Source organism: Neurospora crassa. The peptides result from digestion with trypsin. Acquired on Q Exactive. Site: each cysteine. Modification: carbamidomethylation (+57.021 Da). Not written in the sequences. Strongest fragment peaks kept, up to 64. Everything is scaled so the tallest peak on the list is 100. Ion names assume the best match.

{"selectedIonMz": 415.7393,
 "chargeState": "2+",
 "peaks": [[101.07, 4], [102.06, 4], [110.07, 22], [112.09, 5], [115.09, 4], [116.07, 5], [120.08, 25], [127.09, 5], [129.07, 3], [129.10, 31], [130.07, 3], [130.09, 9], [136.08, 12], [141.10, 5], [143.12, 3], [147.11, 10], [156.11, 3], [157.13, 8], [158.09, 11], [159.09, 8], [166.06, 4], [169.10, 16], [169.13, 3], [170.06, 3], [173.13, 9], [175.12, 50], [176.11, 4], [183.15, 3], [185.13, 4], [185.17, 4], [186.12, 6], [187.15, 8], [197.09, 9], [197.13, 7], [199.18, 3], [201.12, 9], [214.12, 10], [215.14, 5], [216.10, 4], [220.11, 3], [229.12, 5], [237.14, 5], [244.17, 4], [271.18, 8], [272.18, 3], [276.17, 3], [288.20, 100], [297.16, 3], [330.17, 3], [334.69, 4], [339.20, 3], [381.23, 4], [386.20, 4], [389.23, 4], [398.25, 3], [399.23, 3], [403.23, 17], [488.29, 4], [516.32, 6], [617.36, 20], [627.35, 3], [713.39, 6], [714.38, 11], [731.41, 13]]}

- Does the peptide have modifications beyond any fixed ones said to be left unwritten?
  No, none to report.

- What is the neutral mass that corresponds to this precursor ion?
  829.464 Da, where the mass equals 2 times (m/z − 1.00728).

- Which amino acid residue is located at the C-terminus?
  R = arginine.

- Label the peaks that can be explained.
  175.12 = y1 +R; 288.20 = y2 +L; 403.23 = y3 +D; 516.32 = y4 +I; 617.36 = y5 +T; 731.41 = y6 +N; 214.12 = b2 +VN; 158.09 = y1-NH3; 271.18 = y2-NH3; 386.20 = y3-NH3; 713.39 = y6-H2O; 714.38 = y6-NH3; 197.09 = b2-NH3; 297.16 = b3-H2O; 186.12 = a2; 187.15 = int(TI-CO); 197.13 = int(TI-H2O); 201.12 = int(ID-CO); 215.14 = int(TI); 216.10 = int(NT); 229.12 = int(ID); 330.17 = int(TID); 112.09 = imm R-NH3

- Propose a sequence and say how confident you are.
  #1 VNTIDLR: 99%